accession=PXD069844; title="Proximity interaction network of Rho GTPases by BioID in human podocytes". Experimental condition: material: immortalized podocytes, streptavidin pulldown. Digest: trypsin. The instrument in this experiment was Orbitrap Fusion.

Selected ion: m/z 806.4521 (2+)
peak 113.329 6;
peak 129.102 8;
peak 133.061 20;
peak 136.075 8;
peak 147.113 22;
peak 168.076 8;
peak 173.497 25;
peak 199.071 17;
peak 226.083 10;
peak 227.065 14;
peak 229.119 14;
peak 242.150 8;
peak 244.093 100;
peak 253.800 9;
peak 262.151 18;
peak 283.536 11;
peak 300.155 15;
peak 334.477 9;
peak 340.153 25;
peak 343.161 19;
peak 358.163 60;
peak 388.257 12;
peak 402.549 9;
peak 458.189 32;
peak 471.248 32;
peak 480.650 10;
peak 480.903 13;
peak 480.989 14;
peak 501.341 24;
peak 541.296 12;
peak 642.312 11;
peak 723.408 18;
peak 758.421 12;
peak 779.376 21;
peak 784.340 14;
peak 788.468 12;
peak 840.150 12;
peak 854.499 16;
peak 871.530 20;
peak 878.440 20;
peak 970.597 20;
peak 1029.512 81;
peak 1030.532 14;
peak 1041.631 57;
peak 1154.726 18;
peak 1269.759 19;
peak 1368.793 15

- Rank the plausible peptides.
  DQVDIAVQELLQLK (firm)

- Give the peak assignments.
  147.113 y1, 388.257 y3, 501.341 y4, 871.530 y7, 970.597 y8, 1041.631 y9, 1154.726 y10, 1269.759 y11, 244.093 b2, 343.161 b3, 458.189 b4, 642.312 b6, 129.102 y1-18, 854.499 y7-17, 226.083 b2-18, 227.065 b2-17, 229.119 internal DI, 242.150 internal LQ, 300.155 internal DIA

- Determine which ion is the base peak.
  The m/z 244.093 peak is b2, meaning the first 2 residues (DQ), charge 1+.

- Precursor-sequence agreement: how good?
  Against the calculated m/z of 806.4512, the error is +1.1 ppm.

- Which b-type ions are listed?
  b2, b3, b4 and b6.